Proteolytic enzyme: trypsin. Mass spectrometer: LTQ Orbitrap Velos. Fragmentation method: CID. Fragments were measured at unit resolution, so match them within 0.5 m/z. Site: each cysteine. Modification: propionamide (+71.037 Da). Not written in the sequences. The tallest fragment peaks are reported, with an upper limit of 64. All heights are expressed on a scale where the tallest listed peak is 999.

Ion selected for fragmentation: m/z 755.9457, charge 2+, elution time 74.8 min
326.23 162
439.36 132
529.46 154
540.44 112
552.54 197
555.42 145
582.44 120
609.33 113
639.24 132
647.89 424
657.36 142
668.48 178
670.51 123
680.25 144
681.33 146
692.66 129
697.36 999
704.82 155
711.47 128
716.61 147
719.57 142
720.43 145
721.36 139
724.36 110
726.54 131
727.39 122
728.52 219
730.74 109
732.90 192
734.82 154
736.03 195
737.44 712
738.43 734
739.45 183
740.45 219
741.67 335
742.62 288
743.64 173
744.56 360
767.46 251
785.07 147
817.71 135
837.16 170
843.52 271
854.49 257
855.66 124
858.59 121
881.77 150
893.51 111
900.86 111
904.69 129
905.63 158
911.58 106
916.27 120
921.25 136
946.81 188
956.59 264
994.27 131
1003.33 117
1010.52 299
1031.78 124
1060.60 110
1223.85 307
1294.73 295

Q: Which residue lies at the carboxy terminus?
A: Valine [V].

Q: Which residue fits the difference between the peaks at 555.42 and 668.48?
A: For a gap of 113.06, the match is leucine or isoleucine (L/I), with residue mass 113.08.

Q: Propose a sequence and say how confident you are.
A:
- AAIIGEIVSGVGGVAVV	0.99

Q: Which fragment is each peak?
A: 744.56 is y9, 1223.85 is b14, 1010.52 is b11, 1294.73 is b15, 843.52 is y10, 956.59 is y11, 854.49 is b9, 767.46 is b8, 668.48 is b7, 555.42 is b6, 657.36 is y8, 855.66 is b9 isotope, 582.44 is y7-H2O, 893.51 is b10-H2O, 911.58 is b10

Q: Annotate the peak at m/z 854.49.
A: What appears at m/z 854.49 is b9, namely the first 9 residues (AAIIGEIVS), charge 1+.

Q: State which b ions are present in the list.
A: b6, b7, b8, b9, b10, b11, b14 and b15.

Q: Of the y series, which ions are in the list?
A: y8, y9, y10 and y11.

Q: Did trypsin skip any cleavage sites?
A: Count: 0.